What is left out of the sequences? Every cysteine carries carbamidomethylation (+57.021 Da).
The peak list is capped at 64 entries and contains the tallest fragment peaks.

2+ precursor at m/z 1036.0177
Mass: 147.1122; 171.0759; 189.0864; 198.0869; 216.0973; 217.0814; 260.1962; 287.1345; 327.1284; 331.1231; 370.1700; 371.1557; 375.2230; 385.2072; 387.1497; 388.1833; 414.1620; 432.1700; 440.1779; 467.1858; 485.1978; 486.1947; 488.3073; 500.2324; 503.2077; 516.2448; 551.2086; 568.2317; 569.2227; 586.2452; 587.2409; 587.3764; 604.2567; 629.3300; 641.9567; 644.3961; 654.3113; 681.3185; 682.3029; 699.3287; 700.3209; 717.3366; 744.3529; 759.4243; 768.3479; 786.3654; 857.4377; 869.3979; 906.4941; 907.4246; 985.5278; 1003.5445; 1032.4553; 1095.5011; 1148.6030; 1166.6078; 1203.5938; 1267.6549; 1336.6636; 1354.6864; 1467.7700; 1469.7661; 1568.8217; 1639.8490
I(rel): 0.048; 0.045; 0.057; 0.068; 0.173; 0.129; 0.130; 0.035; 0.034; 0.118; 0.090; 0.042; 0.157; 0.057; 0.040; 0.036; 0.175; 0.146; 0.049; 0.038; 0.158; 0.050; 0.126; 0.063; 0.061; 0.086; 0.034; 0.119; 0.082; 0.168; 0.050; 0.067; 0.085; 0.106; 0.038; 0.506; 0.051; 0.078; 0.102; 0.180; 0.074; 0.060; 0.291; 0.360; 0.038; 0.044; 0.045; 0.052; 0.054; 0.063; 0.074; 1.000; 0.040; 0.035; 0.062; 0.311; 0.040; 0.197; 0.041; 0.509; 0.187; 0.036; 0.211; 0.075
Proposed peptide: SENTATLSTYPFN[Deamidated]GVIDLK
Confidence in the match: very high, 99%
Other candidates: none in contention
Mods: deamidation on N13
Calculated monoisotopic mass: 2070.0157 Da
Precursor mass error: +2.5 ppm
Explained intensity: 78%
Bonds covered: 17 of 18
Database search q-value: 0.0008
Peak identities:
| m/z | ion |
|---|---|
| 147.1122 | y1 |
| 260.1962 | y2 |
| 375.2230 | y3 |
| 488.3073 | y4 |
| 587.3764 | y5 |
| 644.3961 | y6 |
| 759.4243 | y7 |
| 906.4941 | y8 |
| 1003.5445 | y9 |
| 1166.6078 | y10 |
| 1267.6549 | y11 |
| 1354.6864 | y12 |
| 1467.7700 | y13 |
| 1568.8217 | y14 |
| 1639.8490 | y15 |
| 217.0814 | b2 |
| 331.1231 | b3 |
| 432.1700 | b4 |
| 503.2077 | b5 |
| 604.2567 | b6 |
| 717.3366 | b7 |
| 985.5278 | y9-H2O |
| 1148.6030 | y10-H2O |
| 1336.6636 | y12-H2O |
| 414.1620 | b4-H2O |
| 485.1978 | b5-H2O |
| 586.2452 | b6-H2O |
| 699.3287 | b7-H2O |
| 786.3654 | b8-H2O |
| 189.0864 | a2 |
| 198.0869 | internal-NT-H2O |
| 216.0973 | internal-NT |
| 287.1345 | internal-NTA |
| 385.2072 | internal-N[Deamidated]GVI |
| 388.1833 | internal-NTAT |
| 516.2448 | internal-PFN[Deamidated]GV |
| 629.3300 | internal-PFN[Deamidated]GVI |

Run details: The analysed material came from Canis lupus lupus. Sample details: material: periodontal ligament stem cells. Digestion was done with trypsin. The peptides were measured on Q Exactive.